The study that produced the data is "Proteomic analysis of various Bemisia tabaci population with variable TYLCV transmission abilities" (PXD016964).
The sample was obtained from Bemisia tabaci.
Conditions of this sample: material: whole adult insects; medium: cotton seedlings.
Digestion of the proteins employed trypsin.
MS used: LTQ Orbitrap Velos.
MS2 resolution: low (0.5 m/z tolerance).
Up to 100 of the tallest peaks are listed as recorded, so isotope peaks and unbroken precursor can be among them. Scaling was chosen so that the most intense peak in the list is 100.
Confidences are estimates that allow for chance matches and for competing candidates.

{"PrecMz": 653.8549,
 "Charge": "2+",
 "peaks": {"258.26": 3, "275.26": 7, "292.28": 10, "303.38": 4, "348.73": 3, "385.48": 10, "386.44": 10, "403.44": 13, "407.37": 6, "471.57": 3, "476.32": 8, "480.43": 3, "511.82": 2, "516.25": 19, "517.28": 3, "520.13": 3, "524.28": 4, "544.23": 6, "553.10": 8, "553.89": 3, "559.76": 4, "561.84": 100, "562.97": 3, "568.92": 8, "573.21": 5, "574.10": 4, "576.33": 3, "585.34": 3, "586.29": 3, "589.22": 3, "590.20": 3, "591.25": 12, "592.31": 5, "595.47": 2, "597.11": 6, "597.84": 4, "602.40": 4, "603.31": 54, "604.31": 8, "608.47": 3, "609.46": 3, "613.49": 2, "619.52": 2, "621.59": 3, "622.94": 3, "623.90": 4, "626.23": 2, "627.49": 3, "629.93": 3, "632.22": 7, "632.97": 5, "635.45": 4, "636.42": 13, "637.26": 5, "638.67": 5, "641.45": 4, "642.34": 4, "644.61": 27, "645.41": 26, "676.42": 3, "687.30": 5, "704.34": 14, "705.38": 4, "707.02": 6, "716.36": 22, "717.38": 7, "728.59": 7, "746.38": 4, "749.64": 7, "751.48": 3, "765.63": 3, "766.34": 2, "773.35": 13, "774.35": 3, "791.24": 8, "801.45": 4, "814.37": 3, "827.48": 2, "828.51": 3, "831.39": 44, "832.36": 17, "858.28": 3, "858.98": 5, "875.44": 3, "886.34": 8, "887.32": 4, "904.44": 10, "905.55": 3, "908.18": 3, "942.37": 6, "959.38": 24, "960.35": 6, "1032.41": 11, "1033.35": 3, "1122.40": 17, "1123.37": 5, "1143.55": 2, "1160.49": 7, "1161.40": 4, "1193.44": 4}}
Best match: LAYQDLSLQQK
Conf.: 99%
Next best: none
Error: +1.8 ppm
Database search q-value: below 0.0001
Species: Bemisia tabaci
Measured neutral mass: 1305.695 Da
Order not shown by the fragments: L1-A2
Fragment assignments: 275.26 = y2 +QK; 516.25 = y4 +LQ; 603.31 = y5 +S; 716.36 = y6 +L; 831.39 = y7 +D; 959.38 = y8 +Q; 1122.40 = y9 +Y; 561.84 = y9^2; 476.32 = b4; 591.25 = b5 +D; 704.34 = b6 +L; 904.44 = b8 +SL; 1032.41 = b9 +Q; 1160.49 = b10 +Q; 585.34 = y5-H2O; 586.29 = y5-NH3; 814.37 = y7-NH3; 573.21 = b5-H2O; 687.30 = b6-NH3; 773.35 = b7-H2O; 886.34 = b8-H2O; 1143.55 = b10-NH3; 644.61 = prec-H2O^2; 517.28 = y4 13C; 592.31 = b5 13C; 604.31 = y5 13C; 705.38 = b6 13C; 717.38 = y6 13C; 832.36 = y7 13C; 905.55 = b8 13C; 960.35 = y8 13C; 1033.35 = b9 13C; 1123.37 = y9 13C; 1161.40 = b10 13C